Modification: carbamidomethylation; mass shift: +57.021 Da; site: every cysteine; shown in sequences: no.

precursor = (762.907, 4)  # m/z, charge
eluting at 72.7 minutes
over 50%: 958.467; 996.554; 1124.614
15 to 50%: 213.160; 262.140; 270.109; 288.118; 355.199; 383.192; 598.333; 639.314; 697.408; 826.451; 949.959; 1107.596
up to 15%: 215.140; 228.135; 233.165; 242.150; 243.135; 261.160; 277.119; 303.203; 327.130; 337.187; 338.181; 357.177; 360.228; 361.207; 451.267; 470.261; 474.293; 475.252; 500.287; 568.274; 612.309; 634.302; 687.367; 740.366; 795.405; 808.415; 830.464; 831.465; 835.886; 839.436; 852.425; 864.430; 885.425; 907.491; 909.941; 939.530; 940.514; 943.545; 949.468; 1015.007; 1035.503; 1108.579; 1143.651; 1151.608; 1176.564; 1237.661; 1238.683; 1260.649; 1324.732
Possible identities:
* IVFIFESALLPDNSELGNHLVQHGDGVK [0.90]
Molecular formula: C138H214N36O42
Calculated mass: 3047.5716 Da
Share of listed intensity explained: 34%
Cleavages seen: 15 of 27
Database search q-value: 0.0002
Stretches of unproven order: I1-V2, I4-A8, S14-E15, G17-L20, G24-D25, G26-K28
Marked peaks: y3 = 303.203, y5 = 475.252, y6 = 612.309, y7 = 740.366, y8 = 839.436, y12 = 1260.649, y13^2 = 687.367, y15^2 = 795.405, y16^2 = 852.425, y17^2 = 909.941, y18^2 = 958.467, y18^3 = 639.314, y19^2 = 1015.007, b2 = 213.160, b3 = 360.228, b8 = 907.491, y18-H2O^2 = 949.468, y18-NH3^2 = 949.959, int(ESA-H2O) = 270.109, int(ESA) = 288.118, int(PDN) = 327.130

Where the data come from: Digestion protease: trypsin. The fragmentation method was HCD.